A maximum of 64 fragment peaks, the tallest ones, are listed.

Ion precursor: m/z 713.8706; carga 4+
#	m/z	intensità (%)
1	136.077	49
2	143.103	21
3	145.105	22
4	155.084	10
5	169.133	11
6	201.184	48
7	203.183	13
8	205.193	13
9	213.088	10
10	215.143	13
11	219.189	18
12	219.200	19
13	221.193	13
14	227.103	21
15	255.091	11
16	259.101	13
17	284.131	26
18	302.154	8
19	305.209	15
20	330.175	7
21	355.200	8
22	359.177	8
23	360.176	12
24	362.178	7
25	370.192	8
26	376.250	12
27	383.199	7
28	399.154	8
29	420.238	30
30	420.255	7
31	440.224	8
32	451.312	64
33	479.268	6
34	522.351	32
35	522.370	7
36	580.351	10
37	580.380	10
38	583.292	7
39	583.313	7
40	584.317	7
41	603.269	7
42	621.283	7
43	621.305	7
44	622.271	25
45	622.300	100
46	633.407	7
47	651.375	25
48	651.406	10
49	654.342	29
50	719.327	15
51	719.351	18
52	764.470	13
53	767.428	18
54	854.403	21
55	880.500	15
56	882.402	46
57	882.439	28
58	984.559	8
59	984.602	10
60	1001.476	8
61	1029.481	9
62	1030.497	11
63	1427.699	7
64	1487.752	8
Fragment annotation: 451.312 is y(1); 522.351 is y(2); 651.406 is y(3); 764.470 is y(4); 984.559 is y(6); 420.238 is b(1); 622.300 is b(3); 719.351 is b(4); 882.402 is b(5); 1029.481 is b(6); 479.268 is a(2); 1001.476 is a(6); 136.077 is imm(Y); 305.209 is tag ion
Top hit: [+304.2054]-DSDPYFQTLDPEGVGYLEAK[+304.2054]
Match confidence: 99%
Mass error: +5.5 ppm
Backbone bonds with an ion: 10 of 19
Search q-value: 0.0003
Protein: CDK5RAP3-like protein (Ahy_B02g060441, A0A445AIK6)
Location: 54-73
Order not fixed by the main ion series: S2-D3, Q7-V14, G15-Y16

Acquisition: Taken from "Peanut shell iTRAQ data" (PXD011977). Species of origin: Arachis hypogaea. The peptides result from digestion with trypsin. Measurements were performed with TripleTOF 5600 as the instrument.